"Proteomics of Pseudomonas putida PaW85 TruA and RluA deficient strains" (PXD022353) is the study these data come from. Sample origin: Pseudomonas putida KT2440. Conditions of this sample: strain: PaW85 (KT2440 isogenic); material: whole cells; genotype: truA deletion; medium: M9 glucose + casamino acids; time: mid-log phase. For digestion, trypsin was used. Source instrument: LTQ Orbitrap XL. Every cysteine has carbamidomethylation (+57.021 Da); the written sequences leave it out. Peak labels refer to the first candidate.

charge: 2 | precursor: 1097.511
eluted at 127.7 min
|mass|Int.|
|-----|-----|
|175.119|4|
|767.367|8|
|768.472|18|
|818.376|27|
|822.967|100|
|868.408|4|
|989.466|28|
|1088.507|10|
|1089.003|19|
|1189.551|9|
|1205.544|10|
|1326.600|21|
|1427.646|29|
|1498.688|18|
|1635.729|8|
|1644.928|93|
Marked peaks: {"175.119": "y1 +R", "989.466": "y9", "1189.551": "y11 +AE", "1326.600": "y12 +H", "1427.646": "y13 +T", "1498.688": "y14 +A", "1635.729": "y15 +H", "818.376": "y15++", "767.367": "b6", "868.408": "b7 +T", "1205.544": "b10 +HAE", "1088.507": "prec-H2O++", "1089.003": "prec-NH3++"}
Rank 1: WCLVHATHAEPDEVTAMAR
Posterior probability: 90%
Matched intensity: 48% | Backbone bonds with an ion: 7 of 18 | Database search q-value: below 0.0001 | Source protein: Formimidoylglutamate deiminase (hutF, Q88CZ3) | Position in protein: 266-284 | Measured neutral mass: 2193.007 Da | Residues whose order the peaks leave open: W1-V4, A9-E10, P11-A18